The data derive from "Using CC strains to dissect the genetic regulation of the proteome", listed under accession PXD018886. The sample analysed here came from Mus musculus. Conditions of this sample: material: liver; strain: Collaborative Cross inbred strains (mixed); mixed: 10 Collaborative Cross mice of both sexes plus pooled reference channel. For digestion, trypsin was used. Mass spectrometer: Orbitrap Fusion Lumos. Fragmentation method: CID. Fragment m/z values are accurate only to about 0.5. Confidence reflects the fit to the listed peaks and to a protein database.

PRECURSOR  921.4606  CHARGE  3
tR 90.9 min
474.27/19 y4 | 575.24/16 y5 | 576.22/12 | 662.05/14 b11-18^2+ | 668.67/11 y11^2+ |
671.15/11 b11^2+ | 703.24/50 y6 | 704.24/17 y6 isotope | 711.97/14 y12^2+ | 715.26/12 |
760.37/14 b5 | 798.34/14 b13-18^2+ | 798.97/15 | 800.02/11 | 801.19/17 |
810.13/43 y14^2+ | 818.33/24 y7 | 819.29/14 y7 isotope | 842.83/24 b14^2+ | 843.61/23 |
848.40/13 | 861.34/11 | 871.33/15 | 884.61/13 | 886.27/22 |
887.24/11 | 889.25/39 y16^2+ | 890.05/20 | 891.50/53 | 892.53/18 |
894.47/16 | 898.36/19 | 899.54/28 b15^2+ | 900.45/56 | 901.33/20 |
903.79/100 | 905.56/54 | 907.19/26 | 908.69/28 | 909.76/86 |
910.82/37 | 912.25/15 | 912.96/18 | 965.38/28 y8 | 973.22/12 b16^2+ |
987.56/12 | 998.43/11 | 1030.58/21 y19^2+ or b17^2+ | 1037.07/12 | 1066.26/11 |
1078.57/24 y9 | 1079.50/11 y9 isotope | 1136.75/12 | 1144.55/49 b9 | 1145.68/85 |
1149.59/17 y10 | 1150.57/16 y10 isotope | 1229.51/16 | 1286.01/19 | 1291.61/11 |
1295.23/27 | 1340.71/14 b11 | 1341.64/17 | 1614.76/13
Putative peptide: [TMT6plex]-SC[Carbamidomethyl]LLGPEGTPVSWALM[Oxidation]DQTGEIR
Probability correct: 0.99
Other contenders: n/a
Modifications: a TMT 6/10/11-plex tag on the N-terminus, carbamidomethylation on C2 and oxidation on M16
Precursor error: -0.7 ppm
Termini: one end was not made by the enzyme
Order not fixed by the main ion series: S1-G5, P6-E7, G8-T9, P10-V11, G20-R23